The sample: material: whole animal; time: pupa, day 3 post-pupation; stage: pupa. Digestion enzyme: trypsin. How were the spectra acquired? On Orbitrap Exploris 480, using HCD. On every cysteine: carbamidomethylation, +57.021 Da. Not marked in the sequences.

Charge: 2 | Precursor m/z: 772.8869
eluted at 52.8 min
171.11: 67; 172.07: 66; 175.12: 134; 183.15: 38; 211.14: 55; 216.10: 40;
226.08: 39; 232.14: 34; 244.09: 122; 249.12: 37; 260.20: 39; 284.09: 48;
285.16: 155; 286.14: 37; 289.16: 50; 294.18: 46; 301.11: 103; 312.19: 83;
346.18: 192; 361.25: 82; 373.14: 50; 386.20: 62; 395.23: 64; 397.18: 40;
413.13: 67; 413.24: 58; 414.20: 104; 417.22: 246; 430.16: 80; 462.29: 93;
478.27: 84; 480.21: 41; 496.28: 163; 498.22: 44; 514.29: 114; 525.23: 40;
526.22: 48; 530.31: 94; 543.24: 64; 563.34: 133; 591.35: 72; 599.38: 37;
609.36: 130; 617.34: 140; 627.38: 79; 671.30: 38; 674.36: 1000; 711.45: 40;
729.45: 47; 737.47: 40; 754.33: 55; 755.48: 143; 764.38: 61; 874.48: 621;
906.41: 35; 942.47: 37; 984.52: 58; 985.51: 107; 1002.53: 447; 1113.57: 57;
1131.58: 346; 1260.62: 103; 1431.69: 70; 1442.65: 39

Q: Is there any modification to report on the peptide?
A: None to report.

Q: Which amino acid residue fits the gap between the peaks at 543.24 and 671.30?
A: Between the peaks lies a gap of 128.06, matching glutamine (Q), for which the residue mass is 128.06.

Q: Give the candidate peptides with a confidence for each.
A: IGNEEQTVGSIAGGGR - high, 99%

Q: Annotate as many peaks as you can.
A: {"175.12": "y1", "232.14": "y2", "289.16": "y3", "346.18": "y4", "417.22": "y5", "530.31": "y6", "617.34": "y7", "674.36": "y8", "874.48": "y10", "1002.53": "y11", "1131.58": "y12", "1260.62": "y13", "1431.69": "y15", "171.11": "b2", "285.16": "b3", "414.20": "b4", "543.24": "b5", "671.30": "b6", "984.52": "y11-H2O", "985.51": "y11-NH3", "1113.57": "y12-H2O", "397.18": "b4-NH3", "525.23": "b5-H2O", "526.22": "b5-NH3", "754.33": "b7-H2O", "386.20": "a4", "764.38": "precursor-NH3++", "172.07": "GN internal", "216.10": "NE-CO internal", "226.08": "NE-H2O internal", "244.09": "NE internal", "301.11": "GNE internal", "373.14": "NEE internal", "430.16": "GNEE internal"}

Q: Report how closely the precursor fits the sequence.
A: The m/z calculates to 772.8868, so the error is +0.1 ppm.

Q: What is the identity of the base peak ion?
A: m/z 674.36: y8, the last 8 residues (GSIAGGGR), charge 1+.